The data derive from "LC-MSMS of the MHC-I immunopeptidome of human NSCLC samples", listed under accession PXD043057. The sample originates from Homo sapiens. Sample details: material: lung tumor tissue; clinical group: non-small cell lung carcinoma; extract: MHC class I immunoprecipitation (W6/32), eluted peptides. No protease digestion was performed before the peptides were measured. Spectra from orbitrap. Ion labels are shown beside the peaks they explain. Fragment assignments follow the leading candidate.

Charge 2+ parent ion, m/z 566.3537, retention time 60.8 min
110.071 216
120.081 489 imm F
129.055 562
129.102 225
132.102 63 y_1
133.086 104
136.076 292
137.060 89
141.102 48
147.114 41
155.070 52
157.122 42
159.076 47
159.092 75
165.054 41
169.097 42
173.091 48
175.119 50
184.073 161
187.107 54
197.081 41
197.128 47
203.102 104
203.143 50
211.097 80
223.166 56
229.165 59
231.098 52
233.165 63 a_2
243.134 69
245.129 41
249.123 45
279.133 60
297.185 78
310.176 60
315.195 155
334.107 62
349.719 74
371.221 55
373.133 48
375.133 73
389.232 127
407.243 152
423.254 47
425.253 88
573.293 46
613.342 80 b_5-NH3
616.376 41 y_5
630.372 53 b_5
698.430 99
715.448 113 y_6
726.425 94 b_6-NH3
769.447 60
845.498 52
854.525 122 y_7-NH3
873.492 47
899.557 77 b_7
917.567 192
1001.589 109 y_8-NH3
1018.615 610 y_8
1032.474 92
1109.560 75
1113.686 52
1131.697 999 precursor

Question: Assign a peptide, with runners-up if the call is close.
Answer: IFRVNLRTL
Probability correct: 99%
Other contenders: none found

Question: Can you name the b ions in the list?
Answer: b5 and b7.

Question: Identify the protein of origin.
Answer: HLA class I histocompatibility antigen, alpha chain E (HLA-E, P13747), residues 94 to 102.

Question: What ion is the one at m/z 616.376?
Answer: The ion y_5 accounts for m/z 616.376: the last 5 residues (NLRTL), charge 1+.

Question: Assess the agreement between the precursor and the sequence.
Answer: The expected m/z is 566.3535, making the error +0.4 ppm.